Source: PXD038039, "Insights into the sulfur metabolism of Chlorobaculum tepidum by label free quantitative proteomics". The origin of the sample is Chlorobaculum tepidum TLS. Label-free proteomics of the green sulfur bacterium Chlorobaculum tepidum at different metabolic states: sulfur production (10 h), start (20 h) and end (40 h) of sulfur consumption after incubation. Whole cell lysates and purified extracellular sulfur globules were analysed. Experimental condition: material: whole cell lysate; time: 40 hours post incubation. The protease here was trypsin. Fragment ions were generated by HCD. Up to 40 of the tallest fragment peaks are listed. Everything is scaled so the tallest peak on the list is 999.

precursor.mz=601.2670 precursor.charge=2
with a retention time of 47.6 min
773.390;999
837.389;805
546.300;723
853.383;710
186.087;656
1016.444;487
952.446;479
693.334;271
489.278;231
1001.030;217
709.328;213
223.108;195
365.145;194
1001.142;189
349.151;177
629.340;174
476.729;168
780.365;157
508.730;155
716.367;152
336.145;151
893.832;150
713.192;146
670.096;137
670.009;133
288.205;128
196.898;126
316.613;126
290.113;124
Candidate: NAYGSM[Dioxidation]GGGSLR - fairly confident, 90%
Calculated monoisotopic mass: 1200.5193 Da
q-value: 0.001
Precursor neutral mass: 1200.519 Da
Residues the ladder does not order: N1-A2, G4-S5, G8-S10, L11-R12
Peak labels:
773.390;999 (?)
837.389;805 (?)
546.300;723 (y6)
853.383;710 (y9)
186.087;656 (b2)
1016.444;487 (y10)
952.446;479 (?)
693.334;271 (?)
489.278;231 (y5)
1001.030;217 (?)
709.328;213 (y7)
223.108;195 (?)
365.145;194 (?)
1001.142;189 (?)
349.151;177 (b3)
629.340;174 (?)
476.729;168 (?)
780.365;157 (?)
508.730;155 (y10(2+))
716.367;152 (?)
336.145;151 (?)
893.832;150 (?)
713.192;146 (?)
670.096;137 (?)
670.009;133 (?)
288.205;128 (y2)
196.898;126 (?)
316.613;126 (?)
290.113;124 (?)